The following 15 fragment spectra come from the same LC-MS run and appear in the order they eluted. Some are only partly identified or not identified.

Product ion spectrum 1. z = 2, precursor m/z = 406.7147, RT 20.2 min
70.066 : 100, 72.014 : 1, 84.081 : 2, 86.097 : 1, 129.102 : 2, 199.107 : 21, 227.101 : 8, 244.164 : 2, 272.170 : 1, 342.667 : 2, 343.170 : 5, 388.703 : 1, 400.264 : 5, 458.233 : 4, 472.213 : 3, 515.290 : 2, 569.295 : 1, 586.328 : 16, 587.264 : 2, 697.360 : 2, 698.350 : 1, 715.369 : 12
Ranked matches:
#1 PEADRPK (99%)
Labelled peaks: 244.164 = y2, 400.264 = y3, 515.290 = y4, 586.328 = y5, 715.369 = y6, 227.101 = b2, 129.102 = y1-H2O, 697.360 = y6-H2O, 199.107 = a2, 343.170 = internal ADR, 472.213 = internal EADR, 70.066 = imm. P, 84.081 = imm. K-NH3

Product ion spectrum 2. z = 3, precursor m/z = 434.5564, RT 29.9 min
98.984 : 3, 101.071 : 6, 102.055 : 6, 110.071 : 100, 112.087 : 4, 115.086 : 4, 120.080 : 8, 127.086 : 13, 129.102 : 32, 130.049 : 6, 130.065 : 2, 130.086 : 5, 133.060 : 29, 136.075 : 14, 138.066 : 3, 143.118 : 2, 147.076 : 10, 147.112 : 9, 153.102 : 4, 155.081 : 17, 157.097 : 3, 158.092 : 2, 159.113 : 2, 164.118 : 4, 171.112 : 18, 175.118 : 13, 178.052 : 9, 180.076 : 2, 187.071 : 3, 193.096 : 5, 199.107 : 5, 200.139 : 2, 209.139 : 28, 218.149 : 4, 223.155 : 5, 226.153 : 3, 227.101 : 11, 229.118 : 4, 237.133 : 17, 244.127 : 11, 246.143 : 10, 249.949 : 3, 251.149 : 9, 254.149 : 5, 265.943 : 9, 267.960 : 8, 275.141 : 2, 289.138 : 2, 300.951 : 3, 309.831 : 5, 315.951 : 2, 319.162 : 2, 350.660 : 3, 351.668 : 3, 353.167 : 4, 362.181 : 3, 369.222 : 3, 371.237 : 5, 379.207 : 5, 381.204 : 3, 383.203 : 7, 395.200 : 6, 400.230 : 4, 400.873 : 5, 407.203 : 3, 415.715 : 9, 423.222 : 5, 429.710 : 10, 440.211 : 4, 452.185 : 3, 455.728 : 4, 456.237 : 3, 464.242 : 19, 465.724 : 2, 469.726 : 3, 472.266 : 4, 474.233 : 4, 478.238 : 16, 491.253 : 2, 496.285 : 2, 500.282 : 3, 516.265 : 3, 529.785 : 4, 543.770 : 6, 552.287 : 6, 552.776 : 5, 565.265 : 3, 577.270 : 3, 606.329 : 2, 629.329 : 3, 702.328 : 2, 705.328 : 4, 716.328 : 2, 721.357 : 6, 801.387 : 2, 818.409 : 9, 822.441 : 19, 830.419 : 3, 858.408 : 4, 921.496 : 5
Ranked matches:
#1 TPGVGEHQLHIN (90%)
Labelled peaks: 133.060 = y1, 246.143 = y2, 383.203 = y3, 496.285 = y4, 381.204 = y6(2+), 474.233 = y8(2+), 552.287 = y10(2+), 400.873 = y11(3+), 199.107 = b2, 229.118 = y2-NH3, 465.724 = y8-NH3(2+), 543.770 = y10-NH3(2+), 171.112 = a2, 254.149 = internal PGV, 379.207 = internal HQL, 440.211 = internal PGVGE, 452.185 = internal GEHQ, 516.265 = internal HQLH, 577.270 = internal PGVGEH, 101.071 = imm. Q, 102.055 = imm. E, 110.071 = imm. H

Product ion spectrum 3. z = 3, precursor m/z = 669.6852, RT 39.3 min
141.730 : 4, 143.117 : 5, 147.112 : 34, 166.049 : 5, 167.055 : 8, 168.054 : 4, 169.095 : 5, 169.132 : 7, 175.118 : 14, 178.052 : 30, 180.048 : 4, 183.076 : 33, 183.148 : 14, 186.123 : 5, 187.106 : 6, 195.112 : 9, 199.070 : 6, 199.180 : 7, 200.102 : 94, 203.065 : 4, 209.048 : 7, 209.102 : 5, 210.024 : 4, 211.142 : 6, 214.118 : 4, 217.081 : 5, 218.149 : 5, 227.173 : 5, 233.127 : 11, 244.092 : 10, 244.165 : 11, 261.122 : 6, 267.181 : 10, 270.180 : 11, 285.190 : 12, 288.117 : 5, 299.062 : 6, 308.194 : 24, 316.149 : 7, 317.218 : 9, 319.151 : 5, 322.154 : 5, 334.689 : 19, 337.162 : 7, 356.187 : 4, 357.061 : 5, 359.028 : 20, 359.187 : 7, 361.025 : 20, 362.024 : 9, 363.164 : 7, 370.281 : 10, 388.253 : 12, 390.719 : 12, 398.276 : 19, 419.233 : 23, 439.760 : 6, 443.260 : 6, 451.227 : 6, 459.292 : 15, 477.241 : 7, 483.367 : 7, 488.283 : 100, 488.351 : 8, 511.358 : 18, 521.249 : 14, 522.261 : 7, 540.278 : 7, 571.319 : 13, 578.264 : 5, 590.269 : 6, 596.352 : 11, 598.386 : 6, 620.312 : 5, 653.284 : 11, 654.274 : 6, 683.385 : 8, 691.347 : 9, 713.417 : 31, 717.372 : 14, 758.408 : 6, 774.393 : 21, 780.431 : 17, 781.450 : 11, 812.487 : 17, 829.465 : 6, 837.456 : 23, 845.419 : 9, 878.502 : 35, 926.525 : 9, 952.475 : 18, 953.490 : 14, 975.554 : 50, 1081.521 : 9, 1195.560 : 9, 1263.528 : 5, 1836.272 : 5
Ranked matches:
#1 KGVLISDVNEN[+0.9840]GPSHAAGIK (99%)
Labelled peaks: 147.112 = y1, 317.218 = y3, 388.253 = y4, 459.292 = y5, 596.352 = y6, 683.385 = y7, 780.431 = y8, 390.719 = y8(2+), 837.456 = y9, 419.233 = y9(2+), 952.475 = y10, 1081.521 = y11, 1195.560 = y12, 186.123 = b2, 285.190 = b3, 398.276 = b4, 511.358 = b5, 598.386 = b6, 713.417 = b7, 812.487 = b8, 926.525 = b9, 169.095 = b2-NH3, 267.181 = b3-H2O, 370.281 = a4, 200.102 = internal AAG, 270.180 = internal GVL, 316.149 = internal ISD, 337.162 = internal HAAG

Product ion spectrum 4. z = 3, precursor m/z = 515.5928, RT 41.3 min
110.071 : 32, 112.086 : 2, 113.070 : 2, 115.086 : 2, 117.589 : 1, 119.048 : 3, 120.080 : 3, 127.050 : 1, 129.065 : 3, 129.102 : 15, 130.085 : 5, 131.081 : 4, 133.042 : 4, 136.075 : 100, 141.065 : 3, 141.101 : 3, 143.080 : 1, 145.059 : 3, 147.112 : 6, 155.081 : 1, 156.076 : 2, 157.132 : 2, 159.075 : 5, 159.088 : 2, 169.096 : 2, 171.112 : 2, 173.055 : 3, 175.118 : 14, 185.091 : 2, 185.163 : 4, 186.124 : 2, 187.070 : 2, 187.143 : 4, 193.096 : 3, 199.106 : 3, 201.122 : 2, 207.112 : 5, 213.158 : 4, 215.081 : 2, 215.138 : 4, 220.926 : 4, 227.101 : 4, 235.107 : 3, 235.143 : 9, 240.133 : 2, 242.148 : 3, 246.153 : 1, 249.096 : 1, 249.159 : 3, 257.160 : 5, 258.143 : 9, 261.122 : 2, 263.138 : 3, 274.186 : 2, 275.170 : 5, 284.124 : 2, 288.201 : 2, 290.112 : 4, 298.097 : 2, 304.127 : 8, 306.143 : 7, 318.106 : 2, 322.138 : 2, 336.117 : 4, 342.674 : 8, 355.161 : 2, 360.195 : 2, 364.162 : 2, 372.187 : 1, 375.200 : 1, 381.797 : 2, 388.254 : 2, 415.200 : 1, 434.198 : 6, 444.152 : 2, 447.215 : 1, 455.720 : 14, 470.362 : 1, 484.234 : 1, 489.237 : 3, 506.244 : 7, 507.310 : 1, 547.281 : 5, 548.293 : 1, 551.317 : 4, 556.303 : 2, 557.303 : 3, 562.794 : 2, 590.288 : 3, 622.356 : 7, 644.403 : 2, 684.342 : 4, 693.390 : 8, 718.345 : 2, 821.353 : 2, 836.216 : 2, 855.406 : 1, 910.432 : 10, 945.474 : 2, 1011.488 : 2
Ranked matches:
#1 GTYVITPEHLSGDR (99%)
Labelled peaks: 175.118 = y1, 434.198 = y4, 547.281 = y5, 684.342 = y6, 342.674 = y6(2+), 910.432 = y8, 455.720 = y8(2+), 1011.488 = y9, 506.244 = y9(2+), 562.794 = y10(2+), 159.075 = b2, 322.138 = b3, 447.215 = y8-NH3(2+), 141.065 = b2-H2O, 304.127 = b3-H2O, 131.081 = a2, 127.050 = internal SG-H2O, 145.059 = internal SG, 171.112 = internal TP-CO, 173.055 = internal GD, 185.163 = internal VI-CO, 187.143 = internal IT-CO, 199.106 = internal TP, 201.122 = internal LS, 213.158 = internal VI, 215.138 = internal IT, 227.101 = internal PE, 235.143 = internal YV-CO, 240.133 = internal LSG-H2O, 258.143 = internal LSG, 263.138 = internal YV, 364.162 = internal PEH, 110.071 = imm. H, 112.086 = imm. R-NH3, 136.075 = imm. Y

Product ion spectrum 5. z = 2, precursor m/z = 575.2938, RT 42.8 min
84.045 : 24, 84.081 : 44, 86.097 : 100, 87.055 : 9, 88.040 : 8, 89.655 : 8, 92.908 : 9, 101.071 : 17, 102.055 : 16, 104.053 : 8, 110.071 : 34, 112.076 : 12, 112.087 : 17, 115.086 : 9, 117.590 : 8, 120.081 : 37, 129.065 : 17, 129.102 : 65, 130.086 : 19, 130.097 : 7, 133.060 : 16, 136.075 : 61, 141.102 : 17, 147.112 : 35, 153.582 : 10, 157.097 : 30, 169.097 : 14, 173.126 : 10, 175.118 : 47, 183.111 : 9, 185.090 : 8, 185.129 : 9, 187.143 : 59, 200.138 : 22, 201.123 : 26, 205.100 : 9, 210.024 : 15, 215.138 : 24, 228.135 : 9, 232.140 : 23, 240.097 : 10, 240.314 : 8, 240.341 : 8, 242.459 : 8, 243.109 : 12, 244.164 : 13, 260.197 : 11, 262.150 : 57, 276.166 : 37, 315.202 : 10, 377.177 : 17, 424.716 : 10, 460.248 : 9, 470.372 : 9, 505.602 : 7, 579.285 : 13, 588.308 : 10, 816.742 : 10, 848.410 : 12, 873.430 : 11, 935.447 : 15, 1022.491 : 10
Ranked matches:
#1 TLSPYQLN[+0.9840]GR (65%)
Labelled peaks: 175.118 = y1, 232.140 = y2, 460.248 = y4, 588.308 = y5, 424.716 = y7(2+), 935.447 = y8, 215.138 = b2, 187.143 = a2, 84.045 = imm. Q-NH3, 86.097 = imm. L/I, 101.071 = imm. Q, 112.087 = imm. R-NH3, 136.075 = imm. Y

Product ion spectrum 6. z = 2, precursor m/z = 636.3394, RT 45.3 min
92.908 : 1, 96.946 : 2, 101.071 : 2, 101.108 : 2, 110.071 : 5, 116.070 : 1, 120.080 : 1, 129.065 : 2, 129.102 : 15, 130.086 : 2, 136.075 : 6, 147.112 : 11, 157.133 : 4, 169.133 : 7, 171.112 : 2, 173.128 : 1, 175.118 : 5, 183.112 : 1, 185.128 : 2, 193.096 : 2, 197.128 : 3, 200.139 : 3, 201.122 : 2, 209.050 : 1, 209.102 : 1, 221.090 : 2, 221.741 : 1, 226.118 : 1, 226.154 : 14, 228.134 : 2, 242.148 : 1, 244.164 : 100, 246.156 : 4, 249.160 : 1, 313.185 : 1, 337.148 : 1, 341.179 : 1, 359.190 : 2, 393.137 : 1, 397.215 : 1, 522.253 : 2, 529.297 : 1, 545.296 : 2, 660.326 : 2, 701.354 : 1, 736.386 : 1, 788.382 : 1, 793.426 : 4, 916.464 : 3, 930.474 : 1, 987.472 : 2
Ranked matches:
#1 LGLAQQDLADAR as its M+1 isotope (90%)
Labelled peaks: 175.118 = y1, 246.156 = y2, 545.296 = y5, 660.326 = y6, 788.382 = y7, 987.472 = y9, 171.112 = b2, 101.071 = imm. Q

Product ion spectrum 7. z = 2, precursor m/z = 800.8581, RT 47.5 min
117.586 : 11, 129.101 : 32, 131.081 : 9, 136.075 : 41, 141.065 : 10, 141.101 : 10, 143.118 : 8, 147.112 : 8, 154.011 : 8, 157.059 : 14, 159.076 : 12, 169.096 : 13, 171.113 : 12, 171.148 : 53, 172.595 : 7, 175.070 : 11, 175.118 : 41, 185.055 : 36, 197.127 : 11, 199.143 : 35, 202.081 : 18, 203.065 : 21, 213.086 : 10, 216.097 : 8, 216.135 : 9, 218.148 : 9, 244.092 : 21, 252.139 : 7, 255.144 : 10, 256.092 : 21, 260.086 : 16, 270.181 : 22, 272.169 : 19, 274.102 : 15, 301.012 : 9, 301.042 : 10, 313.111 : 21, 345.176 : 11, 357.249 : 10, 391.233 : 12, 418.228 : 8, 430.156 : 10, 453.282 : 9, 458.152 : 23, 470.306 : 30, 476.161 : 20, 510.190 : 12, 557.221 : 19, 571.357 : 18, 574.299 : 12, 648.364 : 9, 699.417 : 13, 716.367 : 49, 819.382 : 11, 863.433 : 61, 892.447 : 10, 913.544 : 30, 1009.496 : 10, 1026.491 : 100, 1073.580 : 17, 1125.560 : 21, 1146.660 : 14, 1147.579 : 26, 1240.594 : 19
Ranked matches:
#1 SDGTDVYFGTQGTPR (99%)
Labelled peaks: 175.118 = y1, 272.169 = y2, 716.367 = y7, 863.433 = y8, 1026.491 = y9, 1125.560 = y10, 1240.594 = y11, 203.065 = b2, 260.086 = b3, 476.161 = b5, 255.144 = y2-NH3, 185.055 = b2-H2O, 458.152 = b5-H2O, 557.221 = b6-H2O, 175.070 = a2, 131.081 = internal GT-CO, 141.065 = internal GT-H2O, 159.076 = internal GT, 256.092 = internal DGT-H2O, 274.102 = internal DGT, 136.075 = imm. Y

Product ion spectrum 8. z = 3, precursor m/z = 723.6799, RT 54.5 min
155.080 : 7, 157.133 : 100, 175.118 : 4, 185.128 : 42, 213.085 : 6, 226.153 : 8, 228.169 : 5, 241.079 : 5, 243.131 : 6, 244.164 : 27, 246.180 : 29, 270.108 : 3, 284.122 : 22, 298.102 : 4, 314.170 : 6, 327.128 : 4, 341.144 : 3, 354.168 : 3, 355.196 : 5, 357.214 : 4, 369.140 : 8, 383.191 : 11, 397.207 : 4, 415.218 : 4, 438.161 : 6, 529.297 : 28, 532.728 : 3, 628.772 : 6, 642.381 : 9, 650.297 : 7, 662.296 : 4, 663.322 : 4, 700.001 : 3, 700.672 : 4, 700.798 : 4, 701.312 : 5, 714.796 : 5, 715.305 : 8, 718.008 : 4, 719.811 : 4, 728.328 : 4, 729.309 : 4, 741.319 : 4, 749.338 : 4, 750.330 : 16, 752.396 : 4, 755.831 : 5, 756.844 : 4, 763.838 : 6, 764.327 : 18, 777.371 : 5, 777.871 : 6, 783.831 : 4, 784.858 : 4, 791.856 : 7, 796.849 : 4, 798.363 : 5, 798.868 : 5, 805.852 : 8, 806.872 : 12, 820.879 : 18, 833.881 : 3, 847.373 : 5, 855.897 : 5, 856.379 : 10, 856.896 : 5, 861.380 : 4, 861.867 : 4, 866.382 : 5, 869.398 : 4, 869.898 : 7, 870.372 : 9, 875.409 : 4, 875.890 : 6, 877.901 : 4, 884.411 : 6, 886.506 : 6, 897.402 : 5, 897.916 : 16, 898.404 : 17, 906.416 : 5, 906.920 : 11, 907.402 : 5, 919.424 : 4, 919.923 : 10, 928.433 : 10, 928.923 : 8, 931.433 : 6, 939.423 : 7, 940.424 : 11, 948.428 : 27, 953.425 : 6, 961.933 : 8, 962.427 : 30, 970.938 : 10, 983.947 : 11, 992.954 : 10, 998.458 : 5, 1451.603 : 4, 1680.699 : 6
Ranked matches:
#1 AIETNSGSTTGGVAGSVLPGEVK with a calcium ion in place of two protons (+37.947 Da); the site is not settled (40%)
Labelled peaks: 246.180 = y2, 284.122 = y5(2+), 777.371 = y17(2+), 820.879 = y18(2+), 877.901 = y19(2+), 928.433 = y20(2+), 992.954 = y21(2+), 700.001 = y22(3+), 185.128 = b2, 314.170 = b3, 415.218 = b4, 861.380 = b9, 962.427 = b10, 228.169 = y2-H2O, 906.416 = y9-NH3, 869.398 = y19-NH3(2+), 919.424 = y20-H2O(2+), 919.923 = y20-NH3(2+), 983.947 = y21-H2O(2+), 397.207 = b4-H2O, 157.133 = a2, 718.008 = parent-NH3(3+), 777.871 = y17(2+) isotope, 869.898 = y19-NH3(2+) isotope

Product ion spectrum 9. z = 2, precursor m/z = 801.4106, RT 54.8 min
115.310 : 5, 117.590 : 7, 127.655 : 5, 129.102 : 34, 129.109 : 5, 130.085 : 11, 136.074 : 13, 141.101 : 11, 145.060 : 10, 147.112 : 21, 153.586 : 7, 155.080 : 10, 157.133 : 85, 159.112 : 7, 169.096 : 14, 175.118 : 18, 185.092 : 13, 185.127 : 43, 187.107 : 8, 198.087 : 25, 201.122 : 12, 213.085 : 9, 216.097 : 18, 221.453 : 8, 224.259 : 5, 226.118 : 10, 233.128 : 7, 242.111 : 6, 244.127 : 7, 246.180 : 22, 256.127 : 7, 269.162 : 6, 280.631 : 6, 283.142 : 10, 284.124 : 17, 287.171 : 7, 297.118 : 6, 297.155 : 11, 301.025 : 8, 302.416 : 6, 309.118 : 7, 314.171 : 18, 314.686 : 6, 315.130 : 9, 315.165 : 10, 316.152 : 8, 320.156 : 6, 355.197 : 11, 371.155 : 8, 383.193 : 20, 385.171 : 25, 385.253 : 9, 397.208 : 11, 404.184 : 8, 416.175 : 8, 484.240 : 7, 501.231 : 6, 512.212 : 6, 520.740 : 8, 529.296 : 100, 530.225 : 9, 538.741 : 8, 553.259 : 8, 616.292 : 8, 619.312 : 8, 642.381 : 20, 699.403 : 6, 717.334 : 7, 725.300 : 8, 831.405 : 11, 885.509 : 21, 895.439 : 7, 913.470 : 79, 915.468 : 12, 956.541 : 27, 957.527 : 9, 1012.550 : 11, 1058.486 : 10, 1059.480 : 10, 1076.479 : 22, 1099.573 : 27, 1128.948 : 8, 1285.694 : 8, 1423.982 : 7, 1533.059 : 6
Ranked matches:
#1 SDISVSVPSNTEPLR as its M+1 isotope (90%)
Labelled peaks: 175.118 = y1, 385.253 = y3, 913.470 = y8, 1012.550 = y9, 1099.573 = y10, 1285.694 = y12, 316.152 = b3, 385.171 = b4-H2O, 484.240 = b5-H2O

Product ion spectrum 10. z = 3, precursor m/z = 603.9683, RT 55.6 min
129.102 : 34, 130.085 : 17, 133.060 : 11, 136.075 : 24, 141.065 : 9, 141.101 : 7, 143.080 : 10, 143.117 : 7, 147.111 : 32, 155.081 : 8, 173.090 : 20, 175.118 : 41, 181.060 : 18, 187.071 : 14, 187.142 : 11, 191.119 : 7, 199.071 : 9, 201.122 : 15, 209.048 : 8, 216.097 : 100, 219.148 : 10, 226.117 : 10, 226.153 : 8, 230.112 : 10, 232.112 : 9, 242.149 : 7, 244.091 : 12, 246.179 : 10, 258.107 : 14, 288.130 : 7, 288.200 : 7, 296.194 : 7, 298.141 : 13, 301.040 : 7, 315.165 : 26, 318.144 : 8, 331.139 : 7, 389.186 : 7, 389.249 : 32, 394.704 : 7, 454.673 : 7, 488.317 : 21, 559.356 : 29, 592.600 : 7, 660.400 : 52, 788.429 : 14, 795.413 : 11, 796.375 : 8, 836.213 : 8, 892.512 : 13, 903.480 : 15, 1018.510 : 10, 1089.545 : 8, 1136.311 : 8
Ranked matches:
#1 SQVFSTAADN[+0.9840]QTAVTIR (85%)
#2 SQVFSTAADNQ[+0.9840]TAVTIR (10%)
Labelled peaks (top candidate): 175.118 = y1, 288.200 = y2, 389.249 = y3, 488.317 = y4, 559.356 = y5, 660.400 = y6, 903.480 = y8, 1018.510 = y9, 1089.545 = y10, 216.097 = b2, 315.165 = b3, 199.071 = b2-NH3, 298.141 = b3-NH3, 143.080 = internal AA, 155.081 = internal TA-H2O, 173.090 = internal TA, 187.071 = internal AD, 201.122 = internal VT, 230.112 = internal QT, 244.091 = internal N[+0.9840]Q, 258.107 = internal AAD

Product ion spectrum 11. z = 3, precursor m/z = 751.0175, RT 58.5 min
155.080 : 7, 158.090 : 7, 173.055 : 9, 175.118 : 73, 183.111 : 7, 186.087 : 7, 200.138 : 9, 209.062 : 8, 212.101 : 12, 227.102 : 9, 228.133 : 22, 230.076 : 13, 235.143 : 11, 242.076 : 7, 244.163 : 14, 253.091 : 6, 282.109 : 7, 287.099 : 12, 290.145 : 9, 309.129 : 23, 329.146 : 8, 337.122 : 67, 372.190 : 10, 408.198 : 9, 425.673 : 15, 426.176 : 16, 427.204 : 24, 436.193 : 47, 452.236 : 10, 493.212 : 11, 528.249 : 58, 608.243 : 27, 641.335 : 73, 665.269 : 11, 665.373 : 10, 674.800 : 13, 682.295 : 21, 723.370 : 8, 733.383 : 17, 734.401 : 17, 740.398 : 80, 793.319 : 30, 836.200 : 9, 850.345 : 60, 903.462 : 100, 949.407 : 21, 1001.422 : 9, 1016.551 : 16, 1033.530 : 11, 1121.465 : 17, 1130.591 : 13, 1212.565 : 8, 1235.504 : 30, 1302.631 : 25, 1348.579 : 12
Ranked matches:
#1 [+27.9949]-GNHVGDGQGVGDNIYVITHDR (90%)
Labelled peaks: 175.118 = y1, 290.145 = y2, 427.204 = y3, 528.249 = y4, 641.335 = y5, 740.398 = y6, 903.462 = y7, 452.236 = y7(2+), 1016.551 = y8, 1130.591 = y9, 1302.631 = y11, 337.122 = b3, 436.193 = b4, 493.212 = b5, 608.243 = b6, 665.269 = b7, 793.319 = b8, 850.345 = b9, 425.673 = b9(2+), 949.407 = b10, 1121.465 = b12, 1235.504 = b13, 1348.579 = b14, 674.800 = b14(2+), 158.090 = y1-NH3, 723.370 = y6-NH3, 309.129 = a3, 408.198 = a4, 173.055 = internal GD, 186.087 = internal GQ, 200.138 = internal NI-CO, 228.133 = internal NI, 230.076 = internal DN, 253.091 = internal HD, 287.099 = internal GDN, 329.146 = internal VGDG, 426.176 = b9(2+) isotope

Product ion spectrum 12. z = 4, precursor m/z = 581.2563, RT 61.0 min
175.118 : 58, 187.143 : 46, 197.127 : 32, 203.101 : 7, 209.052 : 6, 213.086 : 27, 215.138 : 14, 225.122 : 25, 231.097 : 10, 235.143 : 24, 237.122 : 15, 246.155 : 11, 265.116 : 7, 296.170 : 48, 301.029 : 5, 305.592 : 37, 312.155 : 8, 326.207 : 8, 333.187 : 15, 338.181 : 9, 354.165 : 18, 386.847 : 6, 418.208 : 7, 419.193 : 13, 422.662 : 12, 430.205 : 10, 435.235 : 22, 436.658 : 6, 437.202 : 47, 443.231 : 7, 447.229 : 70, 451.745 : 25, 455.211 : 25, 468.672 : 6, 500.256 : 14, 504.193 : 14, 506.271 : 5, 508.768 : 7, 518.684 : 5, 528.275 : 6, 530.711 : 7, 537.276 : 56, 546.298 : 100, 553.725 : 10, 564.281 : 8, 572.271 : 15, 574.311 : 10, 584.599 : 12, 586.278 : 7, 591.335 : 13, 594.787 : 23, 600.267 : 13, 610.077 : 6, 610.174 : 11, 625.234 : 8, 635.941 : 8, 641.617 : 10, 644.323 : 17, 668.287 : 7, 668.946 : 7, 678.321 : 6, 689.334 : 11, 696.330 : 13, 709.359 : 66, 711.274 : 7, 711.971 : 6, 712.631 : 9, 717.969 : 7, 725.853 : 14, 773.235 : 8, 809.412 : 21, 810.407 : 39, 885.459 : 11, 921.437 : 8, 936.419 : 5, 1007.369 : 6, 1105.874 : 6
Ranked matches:
#1 GINDGDYVYVDGNPVDRPYR with a calcium ion in place of two protons (+37.947 Da) (unlocalised) (90%)
Labelled peaks: 175.118 = y1, 338.181 = y2, 435.235 = y3, 591.335 = y4, 296.170 = y4(2+), 451.745 = y7(2+), 508.768 = y8(2+), 537.276 = y9(2+), 594.787 = y10(2+), 644.323 = y11(2+), 725.853 = y12(2+), 717.969 = y18(3+), 610.174 = b6, 773.235 = b7, 418.208 = y3-NH3, 574.311 = y4-NH3, 689.334 = y5-NH3, 885.459 = y7-NH3, 443.231 = y7-NH3(2+), 500.256 = y8-NH3(2+), 528.275 = y9-H2O(2+), 586.278 = y10-NH3(2+), 312.155 = internal PVD

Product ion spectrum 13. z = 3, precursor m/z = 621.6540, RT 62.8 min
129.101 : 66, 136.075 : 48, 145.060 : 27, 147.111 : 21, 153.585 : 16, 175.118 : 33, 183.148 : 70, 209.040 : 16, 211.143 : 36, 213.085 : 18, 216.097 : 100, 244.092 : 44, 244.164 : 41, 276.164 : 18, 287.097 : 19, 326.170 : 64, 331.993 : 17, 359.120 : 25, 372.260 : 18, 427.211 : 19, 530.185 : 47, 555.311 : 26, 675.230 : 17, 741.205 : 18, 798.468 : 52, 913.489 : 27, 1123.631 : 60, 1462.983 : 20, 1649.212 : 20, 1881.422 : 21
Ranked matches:
#1 [+57.0215]-DADGNPLPIDPLTDKPK (70%)
Labelled peaks: 147.111 = y1, 244.164 = y2, 372.260 = y3, 798.468 = y7, 913.489 = y8, 1123.631 = y10, 244.092 = b2, 359.120 = b3, 530.185 = b5, 129.101 = y1-H2O, 145.060 = a1, 216.097 = a2, 183.148 = internal PL-CO, 211.143 = internal PL, 213.085 = internal DP, 287.097 = internal DGN, 326.170 = internal PID, 555.311 = internal PLTDK

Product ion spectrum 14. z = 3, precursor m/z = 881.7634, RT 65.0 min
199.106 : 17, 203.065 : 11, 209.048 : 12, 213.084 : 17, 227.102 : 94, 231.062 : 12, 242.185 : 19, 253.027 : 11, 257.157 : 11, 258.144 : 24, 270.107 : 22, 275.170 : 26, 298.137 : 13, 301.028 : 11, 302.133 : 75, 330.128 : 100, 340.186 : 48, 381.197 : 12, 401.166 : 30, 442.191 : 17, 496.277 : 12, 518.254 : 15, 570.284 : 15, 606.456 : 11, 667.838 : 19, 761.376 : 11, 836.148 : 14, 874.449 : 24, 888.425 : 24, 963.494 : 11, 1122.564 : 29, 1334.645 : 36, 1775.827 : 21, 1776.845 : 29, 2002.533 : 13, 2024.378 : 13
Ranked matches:
#1 [+27.9949]-SDVAPEIKPGDTAPDFTLKDQDQK (35%)
Labelled peaks: 275.170 = y2, 518.254 = y4, 761.376 = y6, 381.197 = y6(2+), 874.449 = y7, 1122.564 = y9, 1334.645 = y11, 667.838 = y11(2+), 1775.827 = y16, 888.425 = y16(2+), 231.062 = b2, 330.128 = b3, 401.166 = b4, 257.157 = y2-H2O, 258.144 = y2-NH3, 203.065 = a2, 302.133 = a3, 199.106 = internal PE-CO, 213.084 = internal PD, 227.102 = internal PE, 242.185 = internal IK, 270.107 = internal PGD, 298.137 = internal APE, 340.186 = internal PEI, 442.191 = internal PGDTA, 1776.845 = y16 isotope

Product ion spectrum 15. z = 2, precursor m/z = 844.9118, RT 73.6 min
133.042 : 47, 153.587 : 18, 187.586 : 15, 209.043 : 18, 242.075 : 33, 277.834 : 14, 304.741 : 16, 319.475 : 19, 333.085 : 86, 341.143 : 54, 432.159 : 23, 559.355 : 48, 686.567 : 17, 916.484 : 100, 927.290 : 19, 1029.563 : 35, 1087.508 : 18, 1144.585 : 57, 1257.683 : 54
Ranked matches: unidentified

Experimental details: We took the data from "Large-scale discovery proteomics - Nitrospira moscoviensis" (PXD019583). Origin (species): Nitrospira moscoviensis. The sample: run type: fraction series; strain: M-1; genome: NZ_CP011801.1; material: cells; medium: NOB mineral salts medium with nitrite; setting: membrane bioreactor, steady state; extract: soluble protein fraction, high pH reversed-phase fractionated; fraction: high pH fraction 3. Enzyme used for proteolysis: trypsin. Mass spectrometer: Q Exactive.